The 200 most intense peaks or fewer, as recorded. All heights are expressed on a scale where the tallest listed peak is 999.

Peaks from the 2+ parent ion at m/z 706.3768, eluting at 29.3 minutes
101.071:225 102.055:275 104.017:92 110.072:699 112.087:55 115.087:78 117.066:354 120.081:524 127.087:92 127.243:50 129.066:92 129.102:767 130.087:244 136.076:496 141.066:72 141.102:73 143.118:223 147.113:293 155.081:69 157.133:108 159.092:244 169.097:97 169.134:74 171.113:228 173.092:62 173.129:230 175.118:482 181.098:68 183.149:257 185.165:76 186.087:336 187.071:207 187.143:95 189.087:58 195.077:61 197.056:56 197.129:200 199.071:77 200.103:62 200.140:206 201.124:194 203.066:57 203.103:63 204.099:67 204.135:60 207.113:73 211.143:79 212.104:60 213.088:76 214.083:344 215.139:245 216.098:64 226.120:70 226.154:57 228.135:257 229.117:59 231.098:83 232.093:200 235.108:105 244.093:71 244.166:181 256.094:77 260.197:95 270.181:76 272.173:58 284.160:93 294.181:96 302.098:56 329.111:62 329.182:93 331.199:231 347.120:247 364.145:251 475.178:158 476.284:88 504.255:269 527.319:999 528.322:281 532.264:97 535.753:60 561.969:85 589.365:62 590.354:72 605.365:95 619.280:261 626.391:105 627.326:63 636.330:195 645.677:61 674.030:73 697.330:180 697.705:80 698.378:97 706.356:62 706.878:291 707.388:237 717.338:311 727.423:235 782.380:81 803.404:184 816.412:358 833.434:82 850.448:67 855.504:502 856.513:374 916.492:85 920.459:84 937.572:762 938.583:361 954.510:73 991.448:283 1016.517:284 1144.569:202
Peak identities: {"147.11": "y1+ +K", "244.17": "y2+ +P", "331.20": "y3+ +S", "527.32": "y5+ +PV", "626.39": "y6+ +V", "937.57": "y9+ +PLT", "232.09": "b2+ +[Carbamidomethyl]-SS", "347.12": "b3+ +D", "475.18": "b4+ +Q", "129.10": "y1-H2O+", "130.09": "y1-NH3+", "226.15": "y2-H2O+", "214.08": "b2-H2O+", "329.11": "b3-H2O+", "117.07": "a1+", "204.10": "a2+", "284.16": "PVS internal", "101.07": "imm Q", "528.32": "y5+ 13C", "938.58": "y9+ 13C"}
First choice: [Carbamidomethyl]-SSDQPLTVPVSPK - leaning, 70%
Neutral mass: 1410.739 Da

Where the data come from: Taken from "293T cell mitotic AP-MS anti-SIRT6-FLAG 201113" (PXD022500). Organism of origin: Homo sapiens. Sample conditions: strain: HEK293T; material: cells; treatment: paclitaxel (mitotic arrest); time: mitosis; medium: DMEM with 10% fetal bovine serum; extract: anti-FLAG immunoprecipitation, in-gel digest. The digestion used trypsin. Spectra were acquired by HCD fragmentation; the instrument was Q Exactive HF.